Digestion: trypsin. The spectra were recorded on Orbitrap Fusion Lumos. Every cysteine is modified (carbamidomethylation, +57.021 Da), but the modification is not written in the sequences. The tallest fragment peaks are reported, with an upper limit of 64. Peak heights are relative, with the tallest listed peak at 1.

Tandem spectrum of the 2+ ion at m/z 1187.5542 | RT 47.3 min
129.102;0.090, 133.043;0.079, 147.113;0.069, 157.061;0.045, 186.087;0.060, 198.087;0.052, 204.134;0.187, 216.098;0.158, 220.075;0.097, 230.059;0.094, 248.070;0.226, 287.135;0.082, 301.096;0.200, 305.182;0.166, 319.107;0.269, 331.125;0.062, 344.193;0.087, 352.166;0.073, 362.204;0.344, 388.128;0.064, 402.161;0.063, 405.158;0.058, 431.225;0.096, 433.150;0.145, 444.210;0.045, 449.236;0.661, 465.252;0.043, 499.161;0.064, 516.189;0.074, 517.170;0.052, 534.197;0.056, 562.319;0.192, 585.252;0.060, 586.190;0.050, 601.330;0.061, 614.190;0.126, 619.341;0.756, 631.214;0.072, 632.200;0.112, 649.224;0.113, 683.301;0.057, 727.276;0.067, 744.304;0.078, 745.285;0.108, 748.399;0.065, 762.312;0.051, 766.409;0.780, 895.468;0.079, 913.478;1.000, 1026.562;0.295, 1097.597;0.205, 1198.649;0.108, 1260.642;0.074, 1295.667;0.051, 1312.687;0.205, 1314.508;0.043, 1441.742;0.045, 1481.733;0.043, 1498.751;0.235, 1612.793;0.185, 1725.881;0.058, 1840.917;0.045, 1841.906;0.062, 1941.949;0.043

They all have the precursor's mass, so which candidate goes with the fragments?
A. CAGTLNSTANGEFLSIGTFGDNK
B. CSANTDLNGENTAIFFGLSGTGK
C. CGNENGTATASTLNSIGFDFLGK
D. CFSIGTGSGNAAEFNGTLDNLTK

B

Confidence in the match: 99%
Interpreted peaks:
129.102,y1-H2O
133.043,a1
147.113,y1
186.087,int. AN
198.087,int. NT-H2O
204.134,y2
216.098,int. NT
220.075,a2
230.059,b2-H2O
248.070,b2
287.135,int. ANT
301.096,b3-H2O
305.182,y3
319.107,b3
331.125,int. NTD
344.193,y4-H2O
352.166,int. FFG
362.204,y4
402.161,int. ANTD
405.158,a4
431.225,y5-H2O
433.150,b4
444.210,int. NTDL
449.236,y5
465.252,int. IFFG
516.189,b5-H2O
517.170,b5-NH3
534.197,b5
562.319,y6
601.330,y7-H2O
619.341,y7
631.214,b6-H2O
632.200,b6-NH3
649.224,b6
744.304,b7-H2O
745.285,b7-NH3
748.399,y8-H2O
762.312,b7
766.409,y8
895.468,y9-H2O
913.478,y9
1026.562,y10
1097.597,y11
1198.649,y12
1295.667,y13-NH3
1312.687,y13
1441.742,y14
1481.733,y15-NH3
1498.751,y15
1612.793,y16
1725.881,y17
1840.917,y18
1841.906,y18 M+1
1941.949,y19